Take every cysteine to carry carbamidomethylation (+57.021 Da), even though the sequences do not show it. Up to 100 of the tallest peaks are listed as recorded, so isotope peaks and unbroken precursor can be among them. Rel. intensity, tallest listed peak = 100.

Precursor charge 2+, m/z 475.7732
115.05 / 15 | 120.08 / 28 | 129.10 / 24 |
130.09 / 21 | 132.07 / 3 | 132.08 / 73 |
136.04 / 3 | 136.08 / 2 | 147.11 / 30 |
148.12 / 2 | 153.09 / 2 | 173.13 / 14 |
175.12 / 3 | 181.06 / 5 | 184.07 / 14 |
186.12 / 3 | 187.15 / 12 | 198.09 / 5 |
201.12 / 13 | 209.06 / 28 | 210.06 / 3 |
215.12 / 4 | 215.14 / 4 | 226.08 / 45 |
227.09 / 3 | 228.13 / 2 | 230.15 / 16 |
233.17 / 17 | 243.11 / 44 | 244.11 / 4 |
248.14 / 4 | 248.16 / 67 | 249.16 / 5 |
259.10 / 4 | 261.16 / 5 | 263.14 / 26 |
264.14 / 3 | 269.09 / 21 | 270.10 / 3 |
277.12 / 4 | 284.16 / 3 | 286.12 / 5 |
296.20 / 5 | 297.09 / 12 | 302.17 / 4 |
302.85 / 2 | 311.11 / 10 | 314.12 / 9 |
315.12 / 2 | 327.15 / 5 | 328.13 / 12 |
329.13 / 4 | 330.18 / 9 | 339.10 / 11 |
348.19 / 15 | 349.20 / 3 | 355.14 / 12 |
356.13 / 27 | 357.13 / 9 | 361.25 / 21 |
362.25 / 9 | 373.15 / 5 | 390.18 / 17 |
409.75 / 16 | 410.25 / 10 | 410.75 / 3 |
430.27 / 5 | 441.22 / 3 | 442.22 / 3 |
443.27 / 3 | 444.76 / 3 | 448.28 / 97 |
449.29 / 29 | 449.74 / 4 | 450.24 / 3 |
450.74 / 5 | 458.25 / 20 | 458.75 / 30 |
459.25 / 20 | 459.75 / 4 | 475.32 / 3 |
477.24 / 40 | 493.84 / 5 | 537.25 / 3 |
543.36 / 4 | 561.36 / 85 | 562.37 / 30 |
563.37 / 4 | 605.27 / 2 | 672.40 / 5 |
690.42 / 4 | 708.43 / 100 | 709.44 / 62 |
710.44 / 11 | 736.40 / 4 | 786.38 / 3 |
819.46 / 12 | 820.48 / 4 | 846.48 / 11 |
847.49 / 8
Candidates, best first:
  NQFISLTK | 0.99
Modifications: none; Formula: C43H71N11O13; Calculated mass: 949.5233 Da; Precursor mass error: +9.0 ppm; Residues the ladder does not order: N1-Q2
Annotated peaks: 120.08: Imm-F, 129.10: y1-H2O, 130.09: y1-NH3, 147.11: y1, 148.12: y1 isotope, 173.13: int IS-CO, 187.15: int LT-CO, 201.12: int IS, 215.12: a2, 215.14: int LT, 226.08: b2-NH3, 227.09: b2-NH3 isotope, 230.15: y2-H2O, 233.17: int FI-CO, 243.11: b2, 244.11: b2 isotope, 248.16: y2, 249.16: y2 isotope, 261.16: int FI, 284.16: int SLT-H2O, 302.17: int SLT, 330.18: int FIS-H2O, 348.19: int FIS, 349.20: int FIS isotope, 361.25: y3, 362.25: y3 isotope, 373.15: b3-NH3, 390.18: b3, 409.75: y7-H2O(2+), 410.25: y7-H2O(2+) isotope, 410.75: y7-H2O(2+) 2nd isotope, 430.27: y4-H2O, 448.28: y4, 449.29: y4 isotope, 543.36: y5-H2O, 561.36: y5, 562.37: y5 isotope, 563.37: y5 2nd isotope, 690.42: y6-H2O, 708.43: y6, 709.44: y6 isotope, 710.44: y6 2nd isotope, 819.46: y7-NH3

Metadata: The sample was prepared from Homo sapiens. Precursor fragmentation: HCD.